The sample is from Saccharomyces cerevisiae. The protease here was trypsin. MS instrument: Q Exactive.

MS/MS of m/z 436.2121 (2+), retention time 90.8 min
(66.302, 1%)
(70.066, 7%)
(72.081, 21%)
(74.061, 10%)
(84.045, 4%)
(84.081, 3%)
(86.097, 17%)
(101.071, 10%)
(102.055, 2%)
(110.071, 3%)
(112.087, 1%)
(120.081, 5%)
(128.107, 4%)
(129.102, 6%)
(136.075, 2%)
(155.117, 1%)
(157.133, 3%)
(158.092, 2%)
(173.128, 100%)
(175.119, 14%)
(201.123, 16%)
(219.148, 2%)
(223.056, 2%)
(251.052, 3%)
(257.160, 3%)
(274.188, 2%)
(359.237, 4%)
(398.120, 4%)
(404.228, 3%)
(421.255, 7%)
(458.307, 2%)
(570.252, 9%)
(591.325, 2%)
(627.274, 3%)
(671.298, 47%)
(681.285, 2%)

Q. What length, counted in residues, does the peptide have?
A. 7 amino acid residues.

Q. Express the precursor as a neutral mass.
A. Neutral mass = 2 × (m/z − 1.00728) = 870.410 Da.

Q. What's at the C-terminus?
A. Arginine, i.e. R.

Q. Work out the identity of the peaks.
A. 175.119 -> y1, 274.188 -> y2, 421.255 -> y3, 570.252 -> y4, 671.298 -> y5, 201.123 -> b2, 158.092 -> y1-NH3, 257.160 -> y2-NH3, 404.228 -> y3-NH3, 74.061 -> a1, 173.128 -> a2, 223.056 -> internal-TC[Methylthio]-CO, 251.052 -> internal-TC[Methylthio], 398.120 -> internal-TC[Methylthio]F, 72.081 -> imm V, 112.087 -> imm R-NH3, 120.081 -> imm F

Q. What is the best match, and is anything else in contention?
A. TVTC[Methylthio]FVR
Estimated confidence: firm